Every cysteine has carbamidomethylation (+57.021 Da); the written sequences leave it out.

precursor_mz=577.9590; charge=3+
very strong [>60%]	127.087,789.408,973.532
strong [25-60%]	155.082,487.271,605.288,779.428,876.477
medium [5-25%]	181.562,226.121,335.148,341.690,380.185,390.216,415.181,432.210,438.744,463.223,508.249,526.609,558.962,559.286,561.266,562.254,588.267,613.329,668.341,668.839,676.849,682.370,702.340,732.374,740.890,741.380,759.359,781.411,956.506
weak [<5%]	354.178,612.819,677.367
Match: GPPQQGGHPPPPQGRPQ
ID confidence: probable, 90%
Elemental formula: C75H114N26O22 | Precursor mass error: -2.8 ppm | Explained intensity: 82% | Backbone bonds with an ion: 9 of 16 | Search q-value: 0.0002 | Protein's organism: Homo sapiens
Ions assigned: 127.087 a2 | 155.082 b2 | 226.121 y2-H2O | 341.690 y6 2+ | 380.185 b8 2+ | 390.216 y7 2+ | 438.744 y8 2+ | 487.271 y9 2+ | 508.249 b5 | 526.609 y15 3+ | 558.962 y16 3+ | 605.288 internal PQQGGH | 612.819 y12 2+ | 668.341 y13-NH3 2+ | 668.839 y13-NH3 2+ isotope | 676.849 y13 2+ | 682.370 y6 | 732.374 y14-NH3 2+ | 740.890 y14 2+ | 759.359 b8 | 779.428 y7 | 789.408 y15 2+ | 876.477 y8 | 956.506 y9-NH3 | 973.532 y9

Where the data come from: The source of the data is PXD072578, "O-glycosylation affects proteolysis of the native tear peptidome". Derived from Homo sapiens. Experimental condition: material: tear fluid; extract: endogenous peptides (10 kDa filtrate). No protease was used to prepare these peptides. The measurements used Orbitrap Eclipse as the mass spectrometer and HCD for fragmentation.